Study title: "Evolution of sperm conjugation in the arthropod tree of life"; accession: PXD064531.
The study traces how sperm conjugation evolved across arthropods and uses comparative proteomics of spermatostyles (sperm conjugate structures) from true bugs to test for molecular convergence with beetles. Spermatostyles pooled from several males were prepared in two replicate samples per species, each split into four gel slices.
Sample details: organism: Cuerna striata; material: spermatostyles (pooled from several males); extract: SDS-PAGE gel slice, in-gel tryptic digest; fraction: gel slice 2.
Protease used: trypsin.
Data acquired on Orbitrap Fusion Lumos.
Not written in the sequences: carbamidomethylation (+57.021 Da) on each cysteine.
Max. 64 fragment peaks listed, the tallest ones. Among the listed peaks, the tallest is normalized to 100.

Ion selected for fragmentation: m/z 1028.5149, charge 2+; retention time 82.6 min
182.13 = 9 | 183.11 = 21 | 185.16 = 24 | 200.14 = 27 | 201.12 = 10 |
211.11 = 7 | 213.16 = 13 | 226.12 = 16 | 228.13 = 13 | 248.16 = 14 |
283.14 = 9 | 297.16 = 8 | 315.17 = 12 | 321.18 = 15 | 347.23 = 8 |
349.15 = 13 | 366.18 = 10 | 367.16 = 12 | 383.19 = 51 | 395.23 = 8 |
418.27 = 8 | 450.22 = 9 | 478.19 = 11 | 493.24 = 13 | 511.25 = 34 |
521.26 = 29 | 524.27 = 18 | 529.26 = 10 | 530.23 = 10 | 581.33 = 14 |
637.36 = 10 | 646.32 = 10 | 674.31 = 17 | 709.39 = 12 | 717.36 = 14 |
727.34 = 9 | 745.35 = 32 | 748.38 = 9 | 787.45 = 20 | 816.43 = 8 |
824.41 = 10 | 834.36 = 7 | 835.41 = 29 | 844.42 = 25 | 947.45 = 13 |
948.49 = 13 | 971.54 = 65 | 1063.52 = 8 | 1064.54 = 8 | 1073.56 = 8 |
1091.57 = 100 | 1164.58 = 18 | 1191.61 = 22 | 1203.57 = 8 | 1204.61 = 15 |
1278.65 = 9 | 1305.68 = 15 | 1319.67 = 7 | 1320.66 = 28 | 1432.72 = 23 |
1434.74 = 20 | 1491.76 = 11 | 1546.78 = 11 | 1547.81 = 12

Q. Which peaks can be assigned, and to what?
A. 248.16 (y2 +TK), 347.23 (y3 +V), 418.27 (y4 +A), 581.33 (y5 +Y), 709.39 (y6 +Q), 824.41 (y7 +D), 1091.57 (y10 +PGL), 1434.74 (y13 +ETL), 1491.76 (y14 +G), 228.13 (b2 +QV), 315.17 (b3 +S), 1073.56 (y10-H2O), 211.11 (b2-NH3), 297.16 (b3-H2O), 834.36 (b8-H2O), 947.45 (b9-H2O), 200.14 (a2), 383.19 (PGLD internal), 478.19 (DQYA internal), 511.25 (PGLDQ internal), 674.31 (PGLDQY internal)

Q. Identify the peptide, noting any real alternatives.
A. QVSSYGETLPGLDQYAVTK [98%]

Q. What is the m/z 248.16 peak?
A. Assignment for m/z 248.16: y2, i.e. the last 2 residues (TK), charge 1+.

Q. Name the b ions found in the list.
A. b2 and b3.

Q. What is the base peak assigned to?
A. The annotation at m/z 1091.57 is y10, which stands for the last 10 residues (PGLDQYAVTK), charge 1+.